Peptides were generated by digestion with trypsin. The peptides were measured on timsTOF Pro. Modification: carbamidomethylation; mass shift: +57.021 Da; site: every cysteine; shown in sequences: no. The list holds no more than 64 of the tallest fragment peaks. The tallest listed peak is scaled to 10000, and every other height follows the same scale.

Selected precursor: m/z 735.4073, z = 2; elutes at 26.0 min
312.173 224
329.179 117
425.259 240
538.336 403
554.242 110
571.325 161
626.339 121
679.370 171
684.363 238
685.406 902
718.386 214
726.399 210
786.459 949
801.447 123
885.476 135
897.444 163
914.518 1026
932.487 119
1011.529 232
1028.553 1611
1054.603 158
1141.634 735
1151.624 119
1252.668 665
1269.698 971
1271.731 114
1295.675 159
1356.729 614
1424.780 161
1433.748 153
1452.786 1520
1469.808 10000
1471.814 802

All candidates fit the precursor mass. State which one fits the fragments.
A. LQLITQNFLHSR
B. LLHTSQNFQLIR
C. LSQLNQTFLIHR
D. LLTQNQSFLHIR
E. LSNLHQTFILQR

Candidate C, LSQLNQTFLIHR. Per candidate, the matched b and y ions number 1 for A, 1 for B, 14 for C, 5 for D and 2 for E.

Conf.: 0.99
Fragment annotation:
y2 +HR 312.17
y3 +I 425.26
y4 +L 538.34
y5 +F 685.41
y6 +T 786.46
y7 +Q 914.52
y8 +N 1028.55
y9 +L 1141.63
y9^2 571.33
y10 +Q 1269.70
y11 +S 1356.73
b3 +LSQ 329.18
b6 +LNQ 684.36
b8 +TF 932.49
y8-17 1011.53
y10-17 1252.67
y10-18^2 626.34
precursor-18^2 726.40
precursor 1469.81